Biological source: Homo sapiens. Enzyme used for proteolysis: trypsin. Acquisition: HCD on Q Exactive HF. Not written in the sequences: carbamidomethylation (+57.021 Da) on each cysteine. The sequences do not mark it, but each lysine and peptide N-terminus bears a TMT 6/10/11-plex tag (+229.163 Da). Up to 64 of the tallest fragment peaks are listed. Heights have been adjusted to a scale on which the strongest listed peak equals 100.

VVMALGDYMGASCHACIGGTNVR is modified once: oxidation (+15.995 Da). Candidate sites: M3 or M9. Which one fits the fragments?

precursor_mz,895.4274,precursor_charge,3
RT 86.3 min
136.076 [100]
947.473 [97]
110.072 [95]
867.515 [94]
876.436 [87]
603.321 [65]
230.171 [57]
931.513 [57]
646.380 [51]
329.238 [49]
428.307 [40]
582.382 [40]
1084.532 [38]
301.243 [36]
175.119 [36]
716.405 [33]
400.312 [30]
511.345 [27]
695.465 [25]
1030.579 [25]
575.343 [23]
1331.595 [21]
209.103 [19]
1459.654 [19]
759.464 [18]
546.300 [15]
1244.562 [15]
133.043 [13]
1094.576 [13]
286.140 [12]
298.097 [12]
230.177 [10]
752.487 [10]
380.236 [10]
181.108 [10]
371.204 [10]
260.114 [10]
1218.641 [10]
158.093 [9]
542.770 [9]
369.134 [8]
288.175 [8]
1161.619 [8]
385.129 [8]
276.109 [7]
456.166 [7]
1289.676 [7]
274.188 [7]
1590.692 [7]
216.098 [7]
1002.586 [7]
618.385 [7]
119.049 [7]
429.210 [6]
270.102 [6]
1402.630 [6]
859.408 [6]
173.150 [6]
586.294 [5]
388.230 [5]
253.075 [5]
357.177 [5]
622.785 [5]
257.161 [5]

The modification is assigned to M3: VVM(ox)ALGDYMGASCHACIGGTNVR. Take b3 at 575.343, b4 at 646.380 and b7 at 931.513: this evidence fits M3 and not M9.

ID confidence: near certain
Fragment ions:
136.076	Imm-Y
947.473	y9
110.072	Imm-H
867.515	b7-CH4SO
876.436	y8
603.321	y6
230.171	intact tag
931.513	b7
646.380	b4
329.238	b1
428.307	b2
582.382	b4-CH4SO
1084.532	y10
301.243	a1
175.119	y1
716.405	y7
400.312	a2
511.345	b3-CH4SO
695.465	b5-CH4SO
1030.579	b8-CH4SO
575.343	b3
1331.595	y12
209.103	HA internal
1459.654	y14
759.464	b5
546.300	y5
1244.562	y11
133.043	Imm-C(cam)
1094.576	b8
286.140	LGD internal
298.097	CH internal
752.487	b6-CH4SO
181.108	HA-CO internal
371.204	y3-NH3
1218.641	b10-CH4SO
158.093	y1-NH3
542.770	y10 2+
369.134	CHA internal
1161.619	b9-CH4SO
385.129	SCH internal
456.166	ASCH internal
1289.676	b11-CH4SO
274.188	y2
1590.692	y15
216.098	TN internal
618.385	a4
270.102	CH-CO internal
1402.630	y13
859.408	y8-NH3
586.294	y6-NH3
388.230	y3
357.177	ALGD internal
622.785	y11 2+
257.161	y2-NH3